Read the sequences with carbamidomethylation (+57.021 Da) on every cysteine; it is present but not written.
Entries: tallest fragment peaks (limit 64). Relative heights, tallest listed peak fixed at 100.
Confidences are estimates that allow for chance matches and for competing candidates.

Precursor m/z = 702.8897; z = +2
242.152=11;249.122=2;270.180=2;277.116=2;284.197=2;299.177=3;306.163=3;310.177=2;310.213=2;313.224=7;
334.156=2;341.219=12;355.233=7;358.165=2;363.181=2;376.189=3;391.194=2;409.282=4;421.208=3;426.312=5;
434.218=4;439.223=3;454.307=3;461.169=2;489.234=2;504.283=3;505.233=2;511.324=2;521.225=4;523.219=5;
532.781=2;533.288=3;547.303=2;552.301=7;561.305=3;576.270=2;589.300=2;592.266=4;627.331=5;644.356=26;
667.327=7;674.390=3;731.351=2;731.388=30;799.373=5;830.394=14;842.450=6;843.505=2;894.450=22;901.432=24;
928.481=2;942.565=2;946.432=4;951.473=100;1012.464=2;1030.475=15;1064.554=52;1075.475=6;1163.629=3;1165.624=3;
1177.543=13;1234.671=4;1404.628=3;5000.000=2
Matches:
1. GIAVLGYSPLAMGR [0.99]
Modified residues: none; Theoretical neutral mass: 1403.7595 Da; Explained intensity: 61%; Backbone bonds with an ion: 10 of 13; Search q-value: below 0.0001; Neutral mass: 1403.765 Da; Residues the ladder does not order: G1-I2, M12-R14
Annotated peaks: b3 at 242.152, VLG internal at 270.180, IAV internal at 284.197, a4 at 313.224, b4 at 341.219, y3 at 363.181, LGYS internal at 421.208, y4 at 434.218, b5 at 454.307, b6 at 511.324, y10(2+) at 532.781, y10(2+)+i at 533.288, y5 at 547.303, y6-17 at 627.331, y6 at 644.356, b7 at 674.390, y7 at 731.388, y8 at 894.450, y9 at 951.473, y10 at 1064.554, y11 at 1163.629, y12 at 1234.671

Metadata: The origin of the sample is Adineta vaga. The sample: material: whole animal soluble protein extract. Proteins were cut into peptides with trypsin. Instrument: timsTOF Pro.